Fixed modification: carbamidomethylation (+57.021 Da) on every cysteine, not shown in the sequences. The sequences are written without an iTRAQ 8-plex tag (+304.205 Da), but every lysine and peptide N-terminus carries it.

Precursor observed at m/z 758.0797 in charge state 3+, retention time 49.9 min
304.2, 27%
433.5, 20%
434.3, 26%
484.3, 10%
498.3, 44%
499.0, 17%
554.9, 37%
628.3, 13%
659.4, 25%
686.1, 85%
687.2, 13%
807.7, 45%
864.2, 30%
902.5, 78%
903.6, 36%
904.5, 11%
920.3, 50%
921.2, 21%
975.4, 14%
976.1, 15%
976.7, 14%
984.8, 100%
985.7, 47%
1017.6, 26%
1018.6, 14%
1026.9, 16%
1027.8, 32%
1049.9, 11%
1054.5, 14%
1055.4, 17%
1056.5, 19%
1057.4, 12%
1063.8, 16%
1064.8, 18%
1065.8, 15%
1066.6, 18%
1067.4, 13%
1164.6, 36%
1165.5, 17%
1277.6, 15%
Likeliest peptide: EKEIFDNELLEER, 0.99
Modifications: only the fixed ones
Formula: C86[13C]14H162N24[15N]2O33
Mass error: -1.6 ppm
Backbone bonds with an ion: 9 of 12
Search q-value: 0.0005
Protein match: PWWP domain-containing DNA repair factor 3A (Pwwp3a, B1H224)
Neutral mass: 2271.217 Da
Order not fixed by the main ion series: K2-E3, N7-E8, L10-E11
Identified fragments: y2 304.2 | b1 434.3 | b3^2 498.3 | b4^2 554.9 | y5 659.4 | b6^2 686.1 | b8^2 807.7 | b9^2 864.2 | y7 902.5 | y7 iso1 903.6 | y12^2 920.3 | b11-18^2 976.1 | b11^2 984.8 | y8 1017.6 | y8 iso1 1018.6 | b12^2 1049.9 | y9 1164.6 | y9 iso1 1165.5 | y10 1277.6

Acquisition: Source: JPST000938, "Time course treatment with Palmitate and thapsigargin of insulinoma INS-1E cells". The specimen is from Rattus rattus. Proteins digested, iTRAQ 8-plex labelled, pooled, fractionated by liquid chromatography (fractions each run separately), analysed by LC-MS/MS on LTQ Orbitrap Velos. Protease for the digest: trypsin. Run on LTQ Orbitrap Velos, fragmented with CID. Expect fragment mass errors of up to 0.5 m/z.